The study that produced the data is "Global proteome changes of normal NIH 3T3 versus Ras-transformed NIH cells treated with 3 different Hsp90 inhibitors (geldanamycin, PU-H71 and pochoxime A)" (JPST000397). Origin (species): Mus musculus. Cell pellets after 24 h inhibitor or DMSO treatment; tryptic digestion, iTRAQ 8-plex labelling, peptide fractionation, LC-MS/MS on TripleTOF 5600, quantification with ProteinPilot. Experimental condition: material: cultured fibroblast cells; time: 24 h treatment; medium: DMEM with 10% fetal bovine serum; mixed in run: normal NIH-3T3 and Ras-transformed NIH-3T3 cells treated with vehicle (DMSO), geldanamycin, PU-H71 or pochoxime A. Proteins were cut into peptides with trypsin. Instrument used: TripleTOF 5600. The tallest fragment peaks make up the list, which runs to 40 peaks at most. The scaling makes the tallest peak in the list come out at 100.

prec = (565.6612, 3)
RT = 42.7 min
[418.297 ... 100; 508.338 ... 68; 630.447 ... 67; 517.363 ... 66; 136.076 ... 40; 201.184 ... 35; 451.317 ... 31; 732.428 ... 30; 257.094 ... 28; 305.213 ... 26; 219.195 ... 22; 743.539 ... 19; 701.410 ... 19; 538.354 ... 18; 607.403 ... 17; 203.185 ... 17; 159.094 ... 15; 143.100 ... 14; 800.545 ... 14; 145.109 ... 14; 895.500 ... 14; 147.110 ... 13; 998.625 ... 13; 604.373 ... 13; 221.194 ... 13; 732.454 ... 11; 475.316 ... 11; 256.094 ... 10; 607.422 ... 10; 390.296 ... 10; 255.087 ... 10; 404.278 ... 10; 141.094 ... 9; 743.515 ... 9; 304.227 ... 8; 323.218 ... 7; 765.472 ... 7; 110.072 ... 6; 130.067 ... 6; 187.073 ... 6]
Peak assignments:
  451.317 y(1)
  538.354 y(2)
  701.410 y(3)
  418.297 b(1)
  604.373 b(2)
  732.428 b(3)
  895.500 b(4)
  390.296 a(1)
  136.076 imm Y
  159.094 imm W
  305.213 intact tag
Top candidate: (+304.21)-IWQYVYSK(+304.21)
Estimated probability: 99%
Not ruled out: -
Chemical formula: C68[13C]14H123N17[15N]2O19
Theoretical neutral mass: 1693.9653 Da
Error: -2.1 ppm
Matched intensity: 37%
Bond coverage: 7 of 7
Residues whose order the peaks leave open: none